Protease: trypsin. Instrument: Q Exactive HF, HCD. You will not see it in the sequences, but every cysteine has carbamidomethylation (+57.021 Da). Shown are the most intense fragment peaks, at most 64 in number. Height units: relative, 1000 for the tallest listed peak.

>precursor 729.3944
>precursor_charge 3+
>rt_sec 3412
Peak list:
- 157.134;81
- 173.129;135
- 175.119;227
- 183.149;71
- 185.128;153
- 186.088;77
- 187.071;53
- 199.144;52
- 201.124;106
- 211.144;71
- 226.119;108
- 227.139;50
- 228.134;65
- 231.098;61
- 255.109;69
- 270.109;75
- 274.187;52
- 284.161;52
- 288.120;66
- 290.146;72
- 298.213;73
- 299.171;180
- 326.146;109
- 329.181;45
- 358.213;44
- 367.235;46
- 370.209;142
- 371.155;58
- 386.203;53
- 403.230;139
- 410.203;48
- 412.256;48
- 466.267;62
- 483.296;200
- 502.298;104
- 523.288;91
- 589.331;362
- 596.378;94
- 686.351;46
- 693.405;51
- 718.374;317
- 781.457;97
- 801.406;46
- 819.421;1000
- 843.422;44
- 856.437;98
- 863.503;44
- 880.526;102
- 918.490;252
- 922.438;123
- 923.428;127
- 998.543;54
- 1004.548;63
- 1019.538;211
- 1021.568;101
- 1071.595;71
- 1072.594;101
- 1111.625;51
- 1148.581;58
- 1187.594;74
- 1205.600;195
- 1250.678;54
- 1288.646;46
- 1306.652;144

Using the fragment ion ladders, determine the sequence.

The precursor at m/z 729.3944, charge 3+, has a neutral mass of 2185.161 Da.

y ions: C-terminus first, starting mass water plus a proton (19.018):
y1 175.119: +156.101 = R
y2 290.146: +115.027 = D
y3 403.230: +113.084 = L/I
y4 502.298: +99.068 = V
y5 589.331: +87.033 = S
y6 718.374: +129.043 = E
y7 819.421: +101.047 = T
y8 918.490: +99.069 = V
y9 1019.538: +101.048 = T
y10 1148.581: +129.043 = E
y11 1205.600: +57.019 = G
y12 1306.652: +101.052 = T
From the final y ion to the whole peptide (MH+): 879.52 = a gap of unknown composition

b series | from N-terminus | start H+ (1.007):
b2 185.128: +184.121 = maybe A + L/I; order not shown
b3 298.213: +113.085 = L/I
b4 412.256: +114.043 = N
b5 483.296: +71.040 = A
b6 596.378: +113.082 = L/I
b8 781.457: +185.079 = maybe A + N, or G + Q; order not shown
b9 880.526: +99.069 = V

The steps fix [184.121 Da]LNAL[185.079 Da]VTGETVTESVLDR, where a mass stands for residues that they leave open. Each L may be isoleucine.

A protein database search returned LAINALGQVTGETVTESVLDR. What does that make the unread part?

LA weighs 184.121, for the gap of 184.121.
GQ weighs 185.080, for the gap of 185.079.
Peptide mass: 2185.159 Da (calculated).

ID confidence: 0.99
Explained peaks: 175.119 is y1; 290.146 is y2; 403.230 is y3; 502.298 is y4; 589.331 is y5; 718.374 is y6; 819.421 is y7; 918.490 is y8; 1019.538 is y9; 1148.581 is y10; 1205.600 is y11; 1306.652 is y12; 185.128 is b2; 298.213 is b3; 412.256 is b4; 483.296 is b5; 596.378 is b6; 781.457 is b8; 880.526 is b9; 386.203 is y3-NH3; 801.406 is y7-H2O; 1187.594 is y11-H2O; 1288.646 is y12-H2O; 466.267 is b5-NH3; 863.503 is b9-NH3; 1021.568 is b11-NH3; 1250.678 is b13-H2O; 157.134 is a2; 173.129 is int(VT-CO); 186.088 is int(NA); 187.071 is int(GE); 201.124 is int(VT); 228.134 is int(IN); 231.098 is int(ET); 270.109 is int(TGE-H2O); 288.120 is int(TGE); 299.171 is int(AIN); 329.181 is int(QVT); 370.209 is int(AINA)